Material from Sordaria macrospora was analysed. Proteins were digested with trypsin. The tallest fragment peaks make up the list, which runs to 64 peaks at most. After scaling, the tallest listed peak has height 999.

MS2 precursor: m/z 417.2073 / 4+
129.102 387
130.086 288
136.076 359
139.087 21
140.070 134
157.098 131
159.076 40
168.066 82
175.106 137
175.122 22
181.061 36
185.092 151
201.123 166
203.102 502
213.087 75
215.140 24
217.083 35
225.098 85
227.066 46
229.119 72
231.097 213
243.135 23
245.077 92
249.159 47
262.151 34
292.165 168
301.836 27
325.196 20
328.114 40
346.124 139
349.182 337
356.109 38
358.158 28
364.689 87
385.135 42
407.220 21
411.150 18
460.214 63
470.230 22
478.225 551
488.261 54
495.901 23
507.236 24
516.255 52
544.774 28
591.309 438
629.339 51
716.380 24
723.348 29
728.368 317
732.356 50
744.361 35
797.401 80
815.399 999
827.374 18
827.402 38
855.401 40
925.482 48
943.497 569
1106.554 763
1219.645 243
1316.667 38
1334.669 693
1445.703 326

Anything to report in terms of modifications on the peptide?
Negative.

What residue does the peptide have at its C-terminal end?
It is arginine (R).

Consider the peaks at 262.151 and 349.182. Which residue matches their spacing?
With a residue mass of 87.032, serine (S) matches the gap of 87.031.

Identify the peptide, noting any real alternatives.
- TTEDIYKSHLESSR (very strong, 99%)

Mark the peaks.
815.399: y7; 1106.554: y9; 1334.669: y11; 943.497: y8; 478.225: y4; 203.102: b2; 591.309: y5; 136.076: Y immonium; 349.182: y3; 1445.703: y12-H2O; 728.368: y6; 1219.645: y10; 231.097: int(TE); 292.165: int(YK); 201.123: int(DI-CO); 185.092: b2-H2O; 346.124: int(TED); 175.106: a2; 245.077: int(ED); 364.689: y6(2+); 225.098: int(SH); 213.087: int(TE-H2O); 229.119: int(DI); 460.214: y4-H2O; 516.255: int(YKSH); 732.356: y12(2+); 925.482: y8-H2O; 227.066: int(ED-H2O); 328.114: int(TED-H2O); 1316.667: y11-H2O; 217.083: int(ES); 262.151: y2; 723.348: y12-H2O(2+); 544.774: y9-H2O(2+); 358.158: int(EDI); 215.140: int(LE-CO); 243.135: int(LE); 175.122: y1; 407.220: y10(3+)

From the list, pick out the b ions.
b2.